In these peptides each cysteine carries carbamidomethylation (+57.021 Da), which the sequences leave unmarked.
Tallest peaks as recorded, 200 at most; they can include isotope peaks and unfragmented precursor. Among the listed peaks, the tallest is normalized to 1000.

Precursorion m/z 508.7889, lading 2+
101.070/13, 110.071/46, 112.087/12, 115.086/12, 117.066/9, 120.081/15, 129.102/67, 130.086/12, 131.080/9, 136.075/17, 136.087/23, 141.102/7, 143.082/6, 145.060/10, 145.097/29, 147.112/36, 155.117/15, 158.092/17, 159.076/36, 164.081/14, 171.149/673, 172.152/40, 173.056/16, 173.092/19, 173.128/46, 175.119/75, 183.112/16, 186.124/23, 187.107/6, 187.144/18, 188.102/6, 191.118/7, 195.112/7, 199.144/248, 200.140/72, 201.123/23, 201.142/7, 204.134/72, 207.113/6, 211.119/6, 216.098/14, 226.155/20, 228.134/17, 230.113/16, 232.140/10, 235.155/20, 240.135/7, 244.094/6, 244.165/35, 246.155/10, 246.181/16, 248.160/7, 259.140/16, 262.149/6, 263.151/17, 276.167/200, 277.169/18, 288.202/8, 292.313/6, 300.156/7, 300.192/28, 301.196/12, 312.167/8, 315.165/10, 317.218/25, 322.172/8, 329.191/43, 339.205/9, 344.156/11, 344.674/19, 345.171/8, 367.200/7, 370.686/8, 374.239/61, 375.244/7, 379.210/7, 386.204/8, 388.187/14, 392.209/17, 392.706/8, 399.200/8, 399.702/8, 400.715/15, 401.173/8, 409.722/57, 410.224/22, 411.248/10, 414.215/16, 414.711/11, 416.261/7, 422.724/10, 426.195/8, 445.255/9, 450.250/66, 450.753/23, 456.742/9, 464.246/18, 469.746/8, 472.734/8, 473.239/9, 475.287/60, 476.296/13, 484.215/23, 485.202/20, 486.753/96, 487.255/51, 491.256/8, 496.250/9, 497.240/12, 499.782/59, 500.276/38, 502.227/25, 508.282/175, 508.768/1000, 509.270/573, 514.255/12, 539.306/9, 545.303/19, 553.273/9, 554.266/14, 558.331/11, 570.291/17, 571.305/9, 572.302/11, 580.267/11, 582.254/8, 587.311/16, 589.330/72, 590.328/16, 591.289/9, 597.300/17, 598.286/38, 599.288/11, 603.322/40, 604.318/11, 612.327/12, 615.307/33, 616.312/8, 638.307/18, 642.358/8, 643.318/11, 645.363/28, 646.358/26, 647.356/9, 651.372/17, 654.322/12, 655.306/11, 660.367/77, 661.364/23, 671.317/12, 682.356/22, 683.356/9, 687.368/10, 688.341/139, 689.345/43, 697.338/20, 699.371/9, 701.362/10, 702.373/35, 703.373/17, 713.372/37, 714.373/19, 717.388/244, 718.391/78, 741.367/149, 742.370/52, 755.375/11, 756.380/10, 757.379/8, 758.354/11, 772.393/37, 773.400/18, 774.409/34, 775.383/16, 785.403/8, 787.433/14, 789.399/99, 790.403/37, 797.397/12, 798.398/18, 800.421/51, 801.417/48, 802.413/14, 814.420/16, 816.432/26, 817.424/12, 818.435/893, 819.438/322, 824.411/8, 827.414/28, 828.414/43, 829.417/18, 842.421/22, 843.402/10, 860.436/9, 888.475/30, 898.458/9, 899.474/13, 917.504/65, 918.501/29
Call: VVTGANTGIGK - 99%
Calculated monoisotopic mass: 1015.5662 Da; Mass error: -2.9 ppm; Explained intensity: 44%; Cleavages seen: 10 of 10; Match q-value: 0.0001; Protein match: Retinol dehydrogenase 11 (RDH11, Q8TC12); Residues: 45-55
Fragment annotation: y9 = 818.435, a2 = 171.149, y9 13C = 819.438, b2 = 199.144, y8 = 717.388, y8 13C = 718.391, y7 = 660.367, y6 = 589.330, y2 = 204.134, y1-H2O = 129.102, y10-H2O 2+ = 450.250, y10 = 917.504, y4 = 374.239, y5 = 475.287, precursor-H2O 2+ = 499.782, y9 2+ = 409.722, y9-H2O = 800.421, internal-VT-CO = 173.128, a2 13C = 172.152, precursor-NH3 2+ = 500.276, y1 = 147.112, internal-TG = 159.076, y10 13C = 918.501, b3 = 300.192, y3 = 317.218, y10-H2O 2+ 13C = 450.753, internal-VT = 201.123, y2-H2O = 186.124, b8-H2O = 682.356, y9 2+ 13C = 410.224, internal-GIG = 228.134, internal-TGA = 230.113, internal-VT-H2O = 183.112, y9-H2O 2+ = 400.715, internal-NT = 216.098, y1-NH3 = 130.086, b3 13C = 301.196, internal-TGAN = 344.156, y6-NH3 = 572.302, b4-H2O = 339.205, y8-H2O = 699.371, b8-H2O 13C = 683.356, internal-TG-CO = 131.080, y7-NH3 2+ = 322.172, y7-H2O = 642.358, internal-NTGI = 386.204, y4 13C = 375.244, y2-NH3 = 187.107, internal-NT-CO = 188.102

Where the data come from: The biological source of the sample is Homo sapiens. Experimental condition: material: retinal pigment epithelium, organelle-enriched fraction; clinical group: early AMD (Minnesota Grading System stage 2). The digesting enzyme was trypsin. The instrument used was Orbitrap Fusion Lumos.